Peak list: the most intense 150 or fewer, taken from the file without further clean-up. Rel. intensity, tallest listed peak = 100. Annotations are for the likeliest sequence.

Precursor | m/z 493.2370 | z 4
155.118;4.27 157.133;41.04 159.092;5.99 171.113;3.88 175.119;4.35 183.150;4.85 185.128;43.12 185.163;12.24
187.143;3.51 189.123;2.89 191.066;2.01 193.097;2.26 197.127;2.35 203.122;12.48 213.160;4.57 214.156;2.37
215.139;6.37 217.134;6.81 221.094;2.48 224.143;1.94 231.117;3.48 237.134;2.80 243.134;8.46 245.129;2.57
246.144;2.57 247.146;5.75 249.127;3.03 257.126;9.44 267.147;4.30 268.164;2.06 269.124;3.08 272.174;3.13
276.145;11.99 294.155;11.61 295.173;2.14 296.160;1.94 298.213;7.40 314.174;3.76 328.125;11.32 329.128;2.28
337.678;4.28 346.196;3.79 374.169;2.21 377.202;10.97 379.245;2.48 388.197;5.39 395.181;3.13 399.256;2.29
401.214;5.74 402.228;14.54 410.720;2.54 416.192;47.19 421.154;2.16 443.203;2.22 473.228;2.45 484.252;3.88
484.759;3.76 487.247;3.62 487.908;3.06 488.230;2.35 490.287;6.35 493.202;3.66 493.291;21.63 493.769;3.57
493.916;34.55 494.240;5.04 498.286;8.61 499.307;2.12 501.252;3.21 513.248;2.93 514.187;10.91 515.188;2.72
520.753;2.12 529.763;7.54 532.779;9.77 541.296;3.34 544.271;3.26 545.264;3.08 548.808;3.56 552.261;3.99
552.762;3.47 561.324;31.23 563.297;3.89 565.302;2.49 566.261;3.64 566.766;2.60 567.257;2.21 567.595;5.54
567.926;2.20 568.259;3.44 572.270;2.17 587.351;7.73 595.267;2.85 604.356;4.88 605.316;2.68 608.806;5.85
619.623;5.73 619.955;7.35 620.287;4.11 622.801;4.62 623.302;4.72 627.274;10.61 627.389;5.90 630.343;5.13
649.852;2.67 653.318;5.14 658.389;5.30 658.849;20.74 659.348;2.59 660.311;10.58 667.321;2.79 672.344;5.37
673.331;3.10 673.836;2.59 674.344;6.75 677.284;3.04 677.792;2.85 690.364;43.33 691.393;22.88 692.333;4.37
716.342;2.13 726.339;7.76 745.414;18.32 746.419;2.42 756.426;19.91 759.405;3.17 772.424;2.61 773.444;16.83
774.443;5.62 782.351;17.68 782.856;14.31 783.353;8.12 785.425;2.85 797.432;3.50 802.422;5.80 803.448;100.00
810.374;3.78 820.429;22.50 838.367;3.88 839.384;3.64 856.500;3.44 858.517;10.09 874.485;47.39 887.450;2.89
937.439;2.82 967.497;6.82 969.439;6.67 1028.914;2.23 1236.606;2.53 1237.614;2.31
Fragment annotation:
y2+ +GD 191.066
y3+ +H 328.125
y5+ +GE 514.187
y6+ +L 627.274
y7+ +V 726.339
y9+ +GW 969.439
y12++ +SC(cam)H 677.284
y14++ +PL 782.351
y15+++ +H 567.595
y17+++ +GV 619.623
b2+ +LG 171.113
b9++ 501.252
b10++ +G 529.763
b11++ +W 622.801
b10-H2O++ 520.753
immonium W 159.092
y3+ iso1 329.128
y5+ iso1 515.188
y15+++ iso1 567.926
y15+++ iso2 568.259
y17+++ iso1 619.955
y17+++ iso2 620.287
b11++ iso1 623.302
y14++ iso1 782.856
y14++ iso2 783.353
Likeliest peptide: LGVHPLSC(cam)HGWVLGEHGD - 90%
Calculated mass: 1968.9265 Da; Error: -3.8 ppm; Share of listed intensity explained: 13%; Bonds covered: 12 of 17; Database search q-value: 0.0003; Peptide ends: one end was not made by the enzyme

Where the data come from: This sample is of Cricetulus griseus origin. Sample conditions: strain: CHO-K1 (monoclonal antibody producing); material: cells; medium: SFM-II; treatment: temperature shift to 31 °C. The peptides result from digestion with trypsin. Spectra were recorded on Orbitrap Eclipse using HCD fragmentation.